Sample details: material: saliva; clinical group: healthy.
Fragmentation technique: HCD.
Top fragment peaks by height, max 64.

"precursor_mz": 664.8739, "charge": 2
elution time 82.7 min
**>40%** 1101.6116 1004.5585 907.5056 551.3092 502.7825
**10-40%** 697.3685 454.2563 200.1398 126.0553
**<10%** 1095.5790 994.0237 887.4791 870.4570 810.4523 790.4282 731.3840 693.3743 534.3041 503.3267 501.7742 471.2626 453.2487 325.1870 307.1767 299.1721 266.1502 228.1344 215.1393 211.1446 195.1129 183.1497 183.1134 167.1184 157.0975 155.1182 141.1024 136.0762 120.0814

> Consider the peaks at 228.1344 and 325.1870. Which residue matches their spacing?
Spacing 97.0526 -> proline (P), residue mass 97.0528.

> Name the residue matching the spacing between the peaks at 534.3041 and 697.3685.
A difference of 163.0644 is observed; it matches tyrosine (Y), residue mass 163.0633.

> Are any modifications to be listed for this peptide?
Modifications to report: none.

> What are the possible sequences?
NLPPPLYYRPV
Estimated confidence: confident

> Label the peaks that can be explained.
502.78 y8^2 | 907.51 y7 | 551.31 y9^2 | 1101.61 y9 | 1004.56 y8 | 200.14 a2 | 454.26 y7^2 | 697.37 y5 | 810.45 y6 | 195.11 internal PP | 325.19 b3 | 228.13 b2 | 534.30 y4 | 183.15 internal LP-CO | 167.12 internal PP-CO | 211.14 internal LP | 215.14 y2 | 790.43 internal PPLYYR | 307.18 b3-H2O | 693.37 internal PLYYR | 471.26 internal PPLY | 136.08 Imm-Y